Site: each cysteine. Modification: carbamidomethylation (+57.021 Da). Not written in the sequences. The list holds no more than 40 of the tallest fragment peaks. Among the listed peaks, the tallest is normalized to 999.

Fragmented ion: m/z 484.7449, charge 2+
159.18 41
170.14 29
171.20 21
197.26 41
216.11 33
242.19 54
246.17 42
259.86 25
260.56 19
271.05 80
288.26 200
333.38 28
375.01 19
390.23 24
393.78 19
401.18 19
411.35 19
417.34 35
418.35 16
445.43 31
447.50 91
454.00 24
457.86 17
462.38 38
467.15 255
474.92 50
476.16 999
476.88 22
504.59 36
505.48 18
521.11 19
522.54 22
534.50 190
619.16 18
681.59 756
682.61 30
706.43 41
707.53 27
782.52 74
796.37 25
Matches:
- WTFSGGSVK [0.99]
Explained intensity: 70%
Bonds covered: 6 of 8
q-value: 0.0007
Protein match: Carbohydrate-binding module family 13 protein (M408DRAFT_329827, A0A0C3ATL2)
Taxon: Serendipita vermifera
Order not fixed by the main ion series: V8-K9
Fragment matches: 246.17 (y2); 333.38 (y3); 447.50 (y5); 534.50 (y6); 681.59 (y7); 782.52 (y8); 288.26 (b2); 522.54 (b4); 417.34 (b3-H2O); 476.16 (p-H2O 2+); 682.61 (y7 13C)

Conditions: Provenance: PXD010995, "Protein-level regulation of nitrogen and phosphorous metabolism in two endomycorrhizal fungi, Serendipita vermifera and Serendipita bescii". The sample originates from Serendipita vermifera MAFF 305830. The study characterises how two endomycorrhizal Serendipitaceae fungi, Serendipita vermifera and Serendipita bescii, respond at the protein level to nitrogen or phosphorus starvation in vitro. Each fungus was grown in control, nitrogen-starved and phosphorus-starved conditions in biological triplicate, and the culture supernatant proteome was profiled, mostly with duplicate injections. Experimental condition: method: 2D LC-MS/MS, LTQ Orbitrap. Digestion enzyme: trypsin. Fragment tolerance: 0.5 m/z.